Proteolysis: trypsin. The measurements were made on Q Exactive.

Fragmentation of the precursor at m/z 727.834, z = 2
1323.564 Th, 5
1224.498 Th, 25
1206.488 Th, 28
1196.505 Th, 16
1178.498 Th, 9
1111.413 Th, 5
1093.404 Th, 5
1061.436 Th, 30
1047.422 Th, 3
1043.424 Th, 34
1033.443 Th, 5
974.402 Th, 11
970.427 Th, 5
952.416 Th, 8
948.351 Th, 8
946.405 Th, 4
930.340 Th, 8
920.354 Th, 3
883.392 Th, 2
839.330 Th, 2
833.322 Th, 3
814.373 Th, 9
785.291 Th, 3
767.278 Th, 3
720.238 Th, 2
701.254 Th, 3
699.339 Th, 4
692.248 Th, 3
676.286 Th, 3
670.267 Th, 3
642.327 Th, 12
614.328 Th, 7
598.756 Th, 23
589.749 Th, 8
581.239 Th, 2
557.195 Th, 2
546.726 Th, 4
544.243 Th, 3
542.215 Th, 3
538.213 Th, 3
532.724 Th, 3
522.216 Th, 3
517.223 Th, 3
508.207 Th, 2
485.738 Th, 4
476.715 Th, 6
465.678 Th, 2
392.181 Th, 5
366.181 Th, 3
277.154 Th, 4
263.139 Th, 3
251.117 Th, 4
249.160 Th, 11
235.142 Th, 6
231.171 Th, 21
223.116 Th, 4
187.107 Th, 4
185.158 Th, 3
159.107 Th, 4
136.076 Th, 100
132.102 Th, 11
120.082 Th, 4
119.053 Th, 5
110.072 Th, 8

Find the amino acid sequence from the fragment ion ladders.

For the precursor at m/z 727.834 in charge state 2+, the neutral mass is 1453.653 Da.

b ladder from the N-terminus, baseline proton = 1.007:
b2 277.154: +276.147 = possibly L/I + Y
b3 392.181: +115.027 = D
b5 642.327: +250.146 = possibly H + L/I
b6 699.339: +57.012 = G
b7 814.373: +115.034 = D
b8 974.402: +160.029 = C(+57.02)
b9 1061.436: +87.034 = S
b10 1224.498: +163.062 = Y
b11 1323.564: +99.066 = V
How far from the last b ion to MH+ minus water? 113.09 = L/I

So far the sequence reads [276.147]D[250.146]GDC[+57.0215]SYVL, with masses in place of the unread parts. Read L as L or I.

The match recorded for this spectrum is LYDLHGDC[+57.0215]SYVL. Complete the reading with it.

276.147 Da is LY, whose residues add up to 276.147.
250.146 Da is LH, whose residues add up to 250.143.
Its calculated mass is 1453.655 Da, and the precursor gives 1453.653.

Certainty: secure, 99%
Peak identities:
imm Y	136.076
b9-H2O	1043.424
b9	1061.436
b10-H2O	1206.488
b10	1224.498
y2	231.171
a10	1196.505
b5	642.327
a2	249.160
y1	132.102
b8	974.402
b7	814.373
imm H	110.072
a5	614.328
int(YV-CO)	235.142
b3	392.181
a9	1033.443
b11	1323.564
a8	946.405
b6	699.339
b2	277.154
b9-H2O^2	522.216
int(YV)	263.139